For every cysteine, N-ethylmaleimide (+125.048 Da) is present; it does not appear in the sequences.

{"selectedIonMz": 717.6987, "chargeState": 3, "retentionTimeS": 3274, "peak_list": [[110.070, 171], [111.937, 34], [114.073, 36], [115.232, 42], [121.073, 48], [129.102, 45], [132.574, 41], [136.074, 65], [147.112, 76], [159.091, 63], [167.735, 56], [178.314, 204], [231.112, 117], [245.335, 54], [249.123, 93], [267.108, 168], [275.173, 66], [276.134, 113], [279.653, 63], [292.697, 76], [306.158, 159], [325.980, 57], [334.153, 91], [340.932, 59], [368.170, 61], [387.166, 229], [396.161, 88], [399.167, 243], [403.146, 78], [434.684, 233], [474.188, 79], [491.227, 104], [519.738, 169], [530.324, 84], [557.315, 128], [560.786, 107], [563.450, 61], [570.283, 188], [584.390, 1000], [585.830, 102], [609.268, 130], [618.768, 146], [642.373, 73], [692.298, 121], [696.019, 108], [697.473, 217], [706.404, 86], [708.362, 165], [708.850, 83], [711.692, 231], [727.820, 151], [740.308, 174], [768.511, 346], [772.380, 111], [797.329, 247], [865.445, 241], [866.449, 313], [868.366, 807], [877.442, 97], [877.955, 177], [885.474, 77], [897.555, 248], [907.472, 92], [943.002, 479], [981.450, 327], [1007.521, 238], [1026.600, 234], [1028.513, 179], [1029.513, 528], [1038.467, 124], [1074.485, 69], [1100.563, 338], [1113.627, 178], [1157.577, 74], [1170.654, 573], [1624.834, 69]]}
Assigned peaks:
147.112 → y1 +K
584.390 → y5
292.697 → y5^2
697.473 → y6 +L
768.511 → y7 +A
897.555 → y8 +E
1026.600 → y9 +E
1113.627 → y10 +S
557.315 → y10^2
1170.654 → y11 +G
585.830 → y11^2
642.373 → y12^2 +I
706.404 → y14^2 +GA
907.472 → y18^2
943.002 → y19^2 +A
1007.521 → y20^2 +E
267.108 → b2 +HE
609.268 → b6
740.308 → b7 +M
797.329 → b8 +G
399.167 → b8^2
868.366 → b9 +A
434.684 → b9^2
981.450 → b10 +I
491.227 → b10^2
1038.467 → b11 +G
519.738 → b11^2
692.298 → b14^2 +SEE
727.820 → b15^2 +A
129.102 → y1-H2O
618.768 → b13-H2O^2
711.692 → p-H2O^3
403.146 → internal GSEE
110.070 → imm(H)
Proposed sequence: HEAAEAMGAIGSEEALPALRK, probability 0.99
Modified residues: none
Explained intensity: 61%
From protein: Deoxyhypusine hydroxylase (FGENESH: predicted gene_1.104, A0A0K3C5X8)
Measured neutral mass: 2150.074 Da
Order taken from the database: A4-A6, P17-R20

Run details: Organisms in this study: Yarrowia lipolytica and Rhodotorula toruloides. Protein cleavage by trypsin. Fragment ions were generated by HCD.